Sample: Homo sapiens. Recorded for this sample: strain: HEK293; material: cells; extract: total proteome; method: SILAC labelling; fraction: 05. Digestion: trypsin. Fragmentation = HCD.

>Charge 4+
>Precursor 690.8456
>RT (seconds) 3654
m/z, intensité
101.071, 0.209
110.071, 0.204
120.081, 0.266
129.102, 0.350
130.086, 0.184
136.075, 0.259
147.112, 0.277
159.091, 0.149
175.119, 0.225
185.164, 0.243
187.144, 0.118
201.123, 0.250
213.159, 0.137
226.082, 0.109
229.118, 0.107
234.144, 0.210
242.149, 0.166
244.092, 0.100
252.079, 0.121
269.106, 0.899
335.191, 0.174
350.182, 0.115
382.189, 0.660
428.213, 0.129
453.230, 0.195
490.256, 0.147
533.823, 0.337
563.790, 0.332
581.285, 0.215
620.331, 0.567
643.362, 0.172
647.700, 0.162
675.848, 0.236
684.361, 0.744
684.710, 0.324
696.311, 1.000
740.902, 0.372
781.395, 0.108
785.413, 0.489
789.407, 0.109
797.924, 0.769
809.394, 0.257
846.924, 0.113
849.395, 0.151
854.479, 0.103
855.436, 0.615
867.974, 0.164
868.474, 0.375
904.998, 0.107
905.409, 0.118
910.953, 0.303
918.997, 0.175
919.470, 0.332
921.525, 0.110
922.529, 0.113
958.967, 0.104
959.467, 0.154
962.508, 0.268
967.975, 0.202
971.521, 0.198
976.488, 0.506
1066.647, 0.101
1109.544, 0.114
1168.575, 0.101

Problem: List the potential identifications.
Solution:
* MHIAQDINQDNLQLFLNSYNGRR [0.99]

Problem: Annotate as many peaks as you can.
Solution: 101.071 (immonium Q); 110.071 (immonium H); 120.081 (immonium F); 130.086 (y3+++); 136.075 (immonium Y); 175.119 (y1); 201.123 (internal DI-CO); 229.118 (internal DI); 242.149 (internal LQ); 244.092 (internal QD); 269.106 (b2); 382.189 (b3); 428.213 (internal IAQD); 453.230 (b4); 490.256 (y8++); 563.790 (y9++); 581.285 (b5); 620.331 (y10++); 675.848 (y11-NH3++); 684.361 (y11++); 696.311 (b6); 740.902 (y12++); 781.395 (a7); 789.407 (y13-NH3++); 797.924 (y13++); 809.394 (b7); 846.924 (y14-NH3++); 849.395 (y7-NH3); 855.436 (y14++); 910.953 (y15-NH3++); 919.470 (y15++); 967.975 (y16-NH3++); 976.488 (y16++); 1109.544 (y9-NH3)